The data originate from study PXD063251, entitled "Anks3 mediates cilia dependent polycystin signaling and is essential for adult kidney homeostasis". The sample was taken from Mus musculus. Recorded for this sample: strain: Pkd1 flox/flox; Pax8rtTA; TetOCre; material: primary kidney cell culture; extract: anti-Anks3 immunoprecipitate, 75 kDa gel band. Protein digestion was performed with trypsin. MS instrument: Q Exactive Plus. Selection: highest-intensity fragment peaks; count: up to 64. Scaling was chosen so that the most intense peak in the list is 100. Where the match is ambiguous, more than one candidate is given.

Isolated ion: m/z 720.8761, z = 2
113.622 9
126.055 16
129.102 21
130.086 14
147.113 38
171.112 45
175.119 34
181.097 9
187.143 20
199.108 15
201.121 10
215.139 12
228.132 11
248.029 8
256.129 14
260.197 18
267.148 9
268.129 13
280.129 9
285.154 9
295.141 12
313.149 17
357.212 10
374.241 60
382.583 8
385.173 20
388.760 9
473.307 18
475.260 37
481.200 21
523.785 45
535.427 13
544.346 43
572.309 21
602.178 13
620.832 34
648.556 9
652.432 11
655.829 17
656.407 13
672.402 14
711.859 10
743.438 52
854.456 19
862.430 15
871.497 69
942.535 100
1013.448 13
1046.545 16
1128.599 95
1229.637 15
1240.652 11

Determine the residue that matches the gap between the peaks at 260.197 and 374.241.
The interval measures 114.044 and matches asparagine (N), residue mass 114.043.

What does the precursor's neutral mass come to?
Take the m/z, subtract 1.00728, multiply what remains by 2, and you get 1439.738 Da.

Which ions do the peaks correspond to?
ion	m/z
y1 +K	147.113
y2 +I	260.197
y3 +N	374.241
y4 +V	473.307
y5 +A	544.346
y6 +Q	672.402
y7 +A	743.438
y8 +Q	871.497
y9 +A	942.535
y11 +GE	1128.599
y12 +T	1229.637
b4	313.149
y1-H2O	129.102
y1-NH3	130.086
y3-NH3	357.212
b4-H2O	295.141
b6-H2O	481.200
a4	285.154
int AV	171.112
int PT-H2O	181.097
int PT	199.108
int NI	228.132
int GPT	256.129
int PTGE	385.173

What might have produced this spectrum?
GGPTGEAQAQAVNIK
Certainty: near certain, 99%
Not ruled out: nothing close

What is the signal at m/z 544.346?
m/z 544.346 is labelled y5, which refers to the last 5 residues (AVNIK), charge 1+.

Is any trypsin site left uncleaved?
None were missed.

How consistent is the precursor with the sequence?
A theoretical m/z of 720.8757 puts the error at +0.5 ppm.

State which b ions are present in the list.
b4.